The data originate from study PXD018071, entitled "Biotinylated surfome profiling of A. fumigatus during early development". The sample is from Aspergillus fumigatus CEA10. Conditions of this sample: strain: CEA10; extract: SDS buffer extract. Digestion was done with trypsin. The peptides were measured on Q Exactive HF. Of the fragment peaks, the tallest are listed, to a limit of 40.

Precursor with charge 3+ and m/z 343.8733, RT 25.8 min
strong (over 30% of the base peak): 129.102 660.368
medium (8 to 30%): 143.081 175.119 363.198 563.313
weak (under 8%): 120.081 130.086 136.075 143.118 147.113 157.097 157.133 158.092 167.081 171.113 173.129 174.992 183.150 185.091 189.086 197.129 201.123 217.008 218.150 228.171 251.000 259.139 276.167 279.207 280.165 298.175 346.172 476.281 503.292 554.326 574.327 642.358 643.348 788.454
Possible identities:
* AAVKPSLSTR (confidence 99%)
Modifications: none; Chemical formula: C44H80N14O14; Calculated mass: 1028.5978 Da; Precursor mass error: +0.2 ppm; Matched intensity: 55%; Backbone bonds with an ion: 8 of 9; Taxon: Aspergillus fumigatus; Order taken from the database: none
Ion assignments: y1 +R (175.119) | y2 +T (276.167) | y3 +S (363.198) | y4 +L (476.281) | y5 +S (563.313) | y6 +P (660.368) | y7 +K (788.454) | b2 +AA (143.081) | b6 (554.326) | y1-NH3 (158.092) | y2-NH3 (259.139) | y3-NH3 (346.172) | y6-H2O (642.358) | y6-NH3 (643.348) | AV-CO internal (143.118) | PS-CO internal (157.097) | PS-H2O internal (167.081) | AV internal (171.113) | SL-CO internal (173.129) | PS internal (185.091) | ST internal (189.086) | SL internal (201.123) | VK internal (228.171) | PSL-H2O internal (280.165) | PSL internal (298.175)